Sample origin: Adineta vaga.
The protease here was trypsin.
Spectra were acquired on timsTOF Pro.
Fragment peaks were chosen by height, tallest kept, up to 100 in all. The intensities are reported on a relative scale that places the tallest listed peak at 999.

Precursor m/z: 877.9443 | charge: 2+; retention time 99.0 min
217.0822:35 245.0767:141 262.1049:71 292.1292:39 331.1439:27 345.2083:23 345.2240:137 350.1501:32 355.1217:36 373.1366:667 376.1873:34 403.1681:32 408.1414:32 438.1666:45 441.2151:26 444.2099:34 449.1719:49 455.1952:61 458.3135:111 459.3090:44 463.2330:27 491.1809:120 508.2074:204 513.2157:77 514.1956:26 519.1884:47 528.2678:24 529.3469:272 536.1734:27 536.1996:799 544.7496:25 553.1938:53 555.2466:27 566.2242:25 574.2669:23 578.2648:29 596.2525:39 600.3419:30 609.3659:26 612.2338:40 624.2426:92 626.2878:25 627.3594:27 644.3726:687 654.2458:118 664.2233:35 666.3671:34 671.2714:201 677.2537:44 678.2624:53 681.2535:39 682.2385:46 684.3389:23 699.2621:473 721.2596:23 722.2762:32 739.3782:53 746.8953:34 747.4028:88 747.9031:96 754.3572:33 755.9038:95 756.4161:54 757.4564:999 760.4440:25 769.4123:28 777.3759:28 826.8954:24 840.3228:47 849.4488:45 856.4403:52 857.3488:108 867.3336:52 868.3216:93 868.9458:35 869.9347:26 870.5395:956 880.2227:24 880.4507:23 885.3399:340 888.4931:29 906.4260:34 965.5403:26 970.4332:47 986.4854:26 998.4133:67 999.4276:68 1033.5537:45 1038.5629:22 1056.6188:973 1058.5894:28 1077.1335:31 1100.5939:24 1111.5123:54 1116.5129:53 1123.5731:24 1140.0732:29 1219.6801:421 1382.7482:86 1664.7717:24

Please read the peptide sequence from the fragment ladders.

The neutral mass is 1753.874 Da for the 2+ precursor at m/z 877.9443.

y ladder as read from the C-terminus, with water plus a proton (19.018) as the base:
y 345.2240: +326.2062 = a stretch of undetermined residues
y 458.3135: +113.0895 = L/I
y 529.3469: +71.0334 = A
y 644.3726: +115.0257 = D
y 757.4564: +113.0838 = L/I
y 870.5395: +113.0831 = L/I
y 1056.6188: +186.0793 = W
y 1219.6801: +163.0613 = Y
y 1382.7482: +163.0681 = Y
From the end of the y ladder to the whole peptide (MH+): 372.13 = a stretch of undetermined residues

Starting from a proton (1.007), the b series reads from the N-terminus:
b2 245.0767: +244.0694 = maybe D + E, or M(+15.99) + P; order not shown
b3 373.1366: +128.0599 = Q
b4 536.1996: +163.0630 = Y
b5 699.2621: +163.0625 = Y
b6 885.3399: +186.0778 = W
b8 1111.5123: +226.1724 = maybe L/I + L/I

Combined: <gap 244.0694>QYYWLLDAL<gap 326.2062>. These steps give only the mass of each gap. Mass does not tell L from I, so L stands for either.

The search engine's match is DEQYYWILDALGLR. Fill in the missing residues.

DE accounts for the 244.0694 gap (calc. 244.070).
GLR accounts for the 326.2062 gap (calc. 326.207).
The whole peptide comes to 1753.868 Da, against 1753.874 measured.

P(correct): 99%
Annotated peaks:
a2: 217.0822
b2: 245.0767
internal-QY: 292.1292
y3: 345.2240
internal-YW: 350.1501
b3-H2O: 355.1217
b3: 373.1366
internal-QYY: 455.1952
y4: 458.3135
internal-YWI: 463.2330
a4: 508.2074
internal-YYW: 513.2157
y5: 529.3469
b4: 536.1996
y6: 644.3726
a5: 671.2714
b5-H2O: 681.2535
b5-NH3: 682.2385
b5: 699.2621
y12-H2O++: 746.8953
y12++: 755.9038
y7: 757.4564
a6: 857.3488
b6-H2O: 867.3336
b6-NH3: 868.3216
y8: 870.5395
b6: 885.3399
y9: 1056.6188
b8: 1111.5123
y10: 1219.6801
y11: 1382.7482